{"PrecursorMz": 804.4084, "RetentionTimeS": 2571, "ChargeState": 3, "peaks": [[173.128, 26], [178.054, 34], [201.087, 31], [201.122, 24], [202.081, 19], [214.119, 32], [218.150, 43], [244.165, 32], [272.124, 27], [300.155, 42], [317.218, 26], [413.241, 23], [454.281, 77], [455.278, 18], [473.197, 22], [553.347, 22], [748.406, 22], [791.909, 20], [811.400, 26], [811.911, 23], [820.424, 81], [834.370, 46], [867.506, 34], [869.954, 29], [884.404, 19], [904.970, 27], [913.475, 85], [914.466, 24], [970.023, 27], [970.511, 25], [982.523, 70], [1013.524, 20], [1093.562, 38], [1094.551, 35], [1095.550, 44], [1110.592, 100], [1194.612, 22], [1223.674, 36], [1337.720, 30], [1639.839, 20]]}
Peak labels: y2 218.150, y3 317.218, y4 454.281, y5 553.347, y8 867.506, y9 982.523, y10 1110.592, y11 1223.674, y12 1337.720, y15++ 791.909, y16 1639.839, y16++ 820.424, y17++ 869.954, y18++ 913.475, y20++ 1013.524, b3 272.124, y2-NH3 201.122, y10-NH3 1093.562, y16-NH3++ 811.911, b9-H2O 811.400, NS internal 202.081, VN internal 214.119
Best candidate: GDVNTVSVGSGTNIQDNSLVHVAK 99%
Molecular formula: C100H167N31O38
Bond coverage: 15 of 23

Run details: Digested with trypsin. The peptides were measured on Q Exactive HF.